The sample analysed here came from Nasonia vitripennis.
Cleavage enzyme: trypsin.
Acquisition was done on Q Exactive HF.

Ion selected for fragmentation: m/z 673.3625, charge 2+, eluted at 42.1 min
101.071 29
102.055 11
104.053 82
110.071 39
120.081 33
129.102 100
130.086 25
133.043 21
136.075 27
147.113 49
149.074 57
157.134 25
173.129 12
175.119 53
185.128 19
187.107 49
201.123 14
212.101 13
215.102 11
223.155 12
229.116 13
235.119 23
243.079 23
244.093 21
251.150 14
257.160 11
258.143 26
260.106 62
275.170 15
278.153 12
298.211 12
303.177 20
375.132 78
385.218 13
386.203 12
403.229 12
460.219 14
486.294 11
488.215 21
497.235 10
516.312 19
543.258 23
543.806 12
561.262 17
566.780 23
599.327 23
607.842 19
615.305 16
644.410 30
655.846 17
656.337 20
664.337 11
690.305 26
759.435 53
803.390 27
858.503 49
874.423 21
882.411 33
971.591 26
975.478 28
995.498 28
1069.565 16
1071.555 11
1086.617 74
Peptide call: MQDLVDKLQQK
Confidence: secure, 99%
Calculated monoisotopic mass: 1344.7071 Da | Share of listed intensity explained: 58% | Backbone bonds with an ion: 10 of 10 | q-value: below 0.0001 | Stretches of unproven order: none
Explained peaks: 101.071 [Q immonium], 104.053 [M immonium], 129.102 [y1-H2O], 130.086 [y1-NH3], 147.113 [y1], 187.107 [VD-CO internal], 201.123 [DL-CO internal], 215.102 [VD internal], 229.116 [DL internal], 243.079 [b2-NH3], 244.093 [QD internal], 257.160 [y2-H2O], 258.143 [y2-NH3], 260.106 [b2], 275.170 [y2], 375.132 [b3], 385.218 [y3-H2O], 386.203 [y3-NH3], 403.229 [y3], 460.219 [a4], 486.294 [y8^2+], 488.215 [b4], 516.312 [y4], 543.806 [y9^2+], 599.327 [y10-NH3^2+], 607.842 [y10^2+], 644.410 [y5], 759.435 [y6], 858.503 [y7], 971.591 [y8], 1071.555 [b9], 1086.617 [y9]